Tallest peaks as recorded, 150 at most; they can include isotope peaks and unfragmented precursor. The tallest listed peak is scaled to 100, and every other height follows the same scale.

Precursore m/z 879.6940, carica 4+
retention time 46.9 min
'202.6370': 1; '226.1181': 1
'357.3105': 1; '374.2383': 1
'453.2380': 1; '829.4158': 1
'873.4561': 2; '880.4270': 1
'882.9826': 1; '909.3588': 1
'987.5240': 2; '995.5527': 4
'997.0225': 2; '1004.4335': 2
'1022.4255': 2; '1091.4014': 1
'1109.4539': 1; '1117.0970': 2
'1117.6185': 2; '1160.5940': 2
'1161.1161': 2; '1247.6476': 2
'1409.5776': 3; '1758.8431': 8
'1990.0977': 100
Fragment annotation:
374.2383  y3
453.2380  PQVQ internal
882.9826  y16(2+)
909.3588  b12
995.5527  y18(2+)
1004.4335  b13-18
1022.4255  b13
1109.4539  b14
1117.0970  y21(2+)
1247.6476  y24(2+)
1409.5776  b18-18
1990.0977  y18
Top hit: SSSGSSGSGSGALSSSGSVPQVQTVQSLHTLQGVQVK, low
Precursor neutral mass: 3514.747 Da

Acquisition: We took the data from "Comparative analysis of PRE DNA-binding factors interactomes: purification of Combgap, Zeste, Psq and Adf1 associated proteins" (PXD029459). Taxon: Drosophila melanogaster. Sample details: strain: S2 cells; material: nuclear extract; extract: immunoprecipitation eluate. The proteins had been digested by trypsin. Instrument for these spectra: Orbitrap Fusion Lumos.